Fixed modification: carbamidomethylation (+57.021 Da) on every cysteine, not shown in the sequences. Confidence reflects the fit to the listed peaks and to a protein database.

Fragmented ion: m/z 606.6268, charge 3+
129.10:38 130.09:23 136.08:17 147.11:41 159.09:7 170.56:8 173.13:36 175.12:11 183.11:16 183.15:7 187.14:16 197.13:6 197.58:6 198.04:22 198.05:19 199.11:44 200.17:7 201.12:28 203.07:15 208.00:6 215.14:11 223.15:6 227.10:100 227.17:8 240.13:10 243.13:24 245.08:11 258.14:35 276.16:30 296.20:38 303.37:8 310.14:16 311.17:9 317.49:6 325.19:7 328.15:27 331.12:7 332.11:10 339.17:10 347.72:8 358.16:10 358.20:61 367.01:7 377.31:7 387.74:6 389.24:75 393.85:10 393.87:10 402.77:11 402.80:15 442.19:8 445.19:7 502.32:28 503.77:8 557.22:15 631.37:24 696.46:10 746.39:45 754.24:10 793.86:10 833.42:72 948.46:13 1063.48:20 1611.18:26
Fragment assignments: PE internal 227.10, y(3) 389.24, y(7) 833.42, y(6) 746.39, PE-28 internal 199.11, y(1) 147.11, y(1)-18 129.10, b(3)-18 296.20, a(2) 173.13, y(2)-18 258.14, y(2) 276.16, b(2) 201.12, y(4) 502.32, PET internal 328.15, y(5) 631.37, EI internal 243.13, y(1)-17 130.09, y(9) 1063.48, TI-28 internal 187.14, PET-18 internal 310.14, b(2)-18 183.11, PETND internal 557.22, DS internal 203.07, y(8) 948.46, DE internal 245.08, TI internal 215.14, SDE internal 332.11, DEI internal 358.16, IL internal 227.17, PETN internal 442.19, TND internal 331.12, SDEI internal 445.19, TI-18 internal 197.13
Possible identities:
1) VTIPETNDDSDEILEK [99%]
PTMs: none
Precursor error: +0.4 ppm
Share of listed intensity explained: 71%
Bonds covered: 10 of 15
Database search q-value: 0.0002
Precursor neutral mass: 1816.859 Da
Residues whose order the peaks leave open: V1-T2, I3-N7

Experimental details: The origin of the sample is Schistosoma mansoni. Sample details: material: esophageal fragment of adult worm; time: adult, 45 days after mouse infection. Proteolysis: trypsin. For these measurements the instrument was Q Exactive HF.